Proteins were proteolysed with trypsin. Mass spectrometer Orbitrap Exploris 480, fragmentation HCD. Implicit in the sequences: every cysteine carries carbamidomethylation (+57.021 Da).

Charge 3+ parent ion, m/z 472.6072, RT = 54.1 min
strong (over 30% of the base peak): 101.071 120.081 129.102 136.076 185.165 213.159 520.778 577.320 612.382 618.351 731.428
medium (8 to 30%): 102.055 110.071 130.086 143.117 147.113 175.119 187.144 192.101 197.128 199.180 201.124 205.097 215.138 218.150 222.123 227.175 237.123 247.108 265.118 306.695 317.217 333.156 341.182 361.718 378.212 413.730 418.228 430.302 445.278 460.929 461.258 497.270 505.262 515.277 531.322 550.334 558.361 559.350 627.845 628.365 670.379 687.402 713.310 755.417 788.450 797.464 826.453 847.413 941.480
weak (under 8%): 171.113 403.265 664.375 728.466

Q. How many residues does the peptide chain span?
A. Residues: 13.

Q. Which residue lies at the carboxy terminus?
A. Lysine (K).

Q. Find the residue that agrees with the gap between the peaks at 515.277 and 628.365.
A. The interval measures 113.088 and matches leucine or isoleucine (L/I), residue mass 113.084.

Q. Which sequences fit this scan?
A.
- KAVESLTQELVAK (99%)

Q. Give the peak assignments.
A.
101.071  Q immonium
102.055  E immonium
129.102  y1-H2O
130.086  y1-NH3
147.113  y1
201.124  y2-NH3
218.150  y2
317.217  y3
430.302  y4
497.270  b5-H2O
515.277  b5
559.350  y5
628.365  b6
670.379  y6-NH3
687.402  y6
788.450  y7

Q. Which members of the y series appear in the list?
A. y1, y2, y3, y4, y5, y6 and y7.

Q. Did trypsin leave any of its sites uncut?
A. 1 in total, after K1.